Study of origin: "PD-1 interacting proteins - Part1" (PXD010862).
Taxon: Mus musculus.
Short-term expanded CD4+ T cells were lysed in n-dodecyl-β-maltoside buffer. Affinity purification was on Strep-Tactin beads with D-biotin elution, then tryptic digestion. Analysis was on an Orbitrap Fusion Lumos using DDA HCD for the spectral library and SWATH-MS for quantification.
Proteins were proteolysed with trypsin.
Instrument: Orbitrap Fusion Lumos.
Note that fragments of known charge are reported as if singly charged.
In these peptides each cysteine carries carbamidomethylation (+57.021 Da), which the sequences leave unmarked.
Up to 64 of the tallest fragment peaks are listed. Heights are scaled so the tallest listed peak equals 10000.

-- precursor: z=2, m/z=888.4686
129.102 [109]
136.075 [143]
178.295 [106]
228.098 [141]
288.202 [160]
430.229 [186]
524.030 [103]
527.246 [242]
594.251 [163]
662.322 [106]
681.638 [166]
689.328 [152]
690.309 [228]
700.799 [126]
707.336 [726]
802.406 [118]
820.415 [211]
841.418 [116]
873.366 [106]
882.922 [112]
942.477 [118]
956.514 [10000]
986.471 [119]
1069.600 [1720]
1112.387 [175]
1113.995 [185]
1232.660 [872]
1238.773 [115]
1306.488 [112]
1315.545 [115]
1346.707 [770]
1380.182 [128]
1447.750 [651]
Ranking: {"ISQTNYIPTQQDVLR": "strong, 90%"}
Mods: none; Calculated monoisotopic mass: 1774.9214 Da; Intensity explained: 87%; Bonds covered: 6 of 14; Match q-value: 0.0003; From protein: Guanine nucleotide-binding protein G(i) subunit alpha-3 (Gnai3, Q9DC51); Protein's organism: Mus musculus; Neutral mass: 1774.923 Da
Fragment matches: y2 at 288.20, y8 at 956.51, y9 at 1069.60, y10 at 1232.66, y11 at 1346.71, y12 at 1447.75, b4 at 430.23, b6 at 707.34, b7 at 820.42, b5-NH3 at 527.25, b6-H2O at 689.33, b6-NH3 at 690.31, b7-H2O at 802.41, Imm-Y at 136.08